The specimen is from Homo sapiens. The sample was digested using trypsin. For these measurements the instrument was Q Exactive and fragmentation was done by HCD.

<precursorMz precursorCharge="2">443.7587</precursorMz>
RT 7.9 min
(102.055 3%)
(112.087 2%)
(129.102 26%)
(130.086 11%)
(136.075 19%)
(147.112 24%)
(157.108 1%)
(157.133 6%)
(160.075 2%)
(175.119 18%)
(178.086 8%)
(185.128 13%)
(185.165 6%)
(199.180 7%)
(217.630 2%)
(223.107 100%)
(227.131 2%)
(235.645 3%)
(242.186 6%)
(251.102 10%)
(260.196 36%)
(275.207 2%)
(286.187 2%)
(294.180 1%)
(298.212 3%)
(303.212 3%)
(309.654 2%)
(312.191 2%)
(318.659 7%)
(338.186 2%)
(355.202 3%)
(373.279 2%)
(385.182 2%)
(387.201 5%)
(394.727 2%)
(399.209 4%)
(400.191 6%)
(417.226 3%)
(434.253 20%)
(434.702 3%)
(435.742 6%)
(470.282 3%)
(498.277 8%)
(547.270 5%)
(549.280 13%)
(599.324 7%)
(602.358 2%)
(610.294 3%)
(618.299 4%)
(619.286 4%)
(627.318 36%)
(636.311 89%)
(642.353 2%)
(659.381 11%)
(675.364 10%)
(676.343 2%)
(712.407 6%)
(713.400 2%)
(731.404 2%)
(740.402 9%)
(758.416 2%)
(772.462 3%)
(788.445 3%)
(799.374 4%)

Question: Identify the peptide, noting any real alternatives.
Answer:
  RQNVELK - 98%

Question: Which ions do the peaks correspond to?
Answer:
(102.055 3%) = imm(E)
(112.087 2%) = imm(R-NH3)
(129.102 26%) = y1-H2O
(130.086 11%) = y1-NH3
(136.075 19%) = unknown
(147.112 24%) = y1
(157.108 1%) = unknown
(157.133 6%) = unknown
(160.075 2%) = unknown
(175.119 18%) = unknown
(178.086 8%) = unknown
(185.128 13%) = unknown
(185.165 6%) = unknown
(199.180 7%) = unknown
(217.630 2%) = unknown
(223.107 100%) = unknown
(227.131 2%) = unknown
(235.645 3%) = unknown
(242.186 6%) = y2-H2O
(251.102 10%) = unknown
(260.196 36%) = y2
(275.207 2%) = unknown
(286.187 2%) = unknown
(294.180 1%) = unknown
(298.212 3%) = unknown
(303.212 3%) = unknown
(309.654 2%) = unknown
(312.191 2%) = unknown
(318.659 7%) = unknown
(338.186 2%) = unknown
(355.202 3%) = unknown
(373.279 2%) = unknown
(385.182 2%) = unknown
(387.201 5%) = unknown
(394.727 2%) = unknown
(399.209 4%) = b3
(400.191 6%) = unknown
(417.226 3%) = unknown
(434.253 20%) = unknown
(434.702 3%) = unknown
(435.742 6%) = unknown
(470.282 3%) = a4
(498.277 8%) = b4
(547.270 5%) = unknown
(549.280 13%) = unknown
(599.324 7%) = a5
(602.358 2%) = unknown
(610.294 3%) = b5-NH3
(618.299 4%) = unknown
(619.286 4%) = unknown
(627.318 36%) = b5
(636.311 89%) = unknown
(642.353 2%) = unknown
(659.381 11%) = unknown
(675.364 10%) = unknown
(676.343 2%) = unknown
(712.407 6%) = a6
(713.400 2%) = unknown
(731.404 2%) = unknown
(740.402 9%) = b6
(758.416 2%) = unknown
(772.462 3%) = unknown
(788.445 3%) = unknown
(799.374 4%) = unknown
Probable co-eluting peptide: SYSDMKR [z=2] - y1 175.119, b2 251.102, y2 303.212, y3 434.253, y4 549.280, y5 636.311, y6 799.374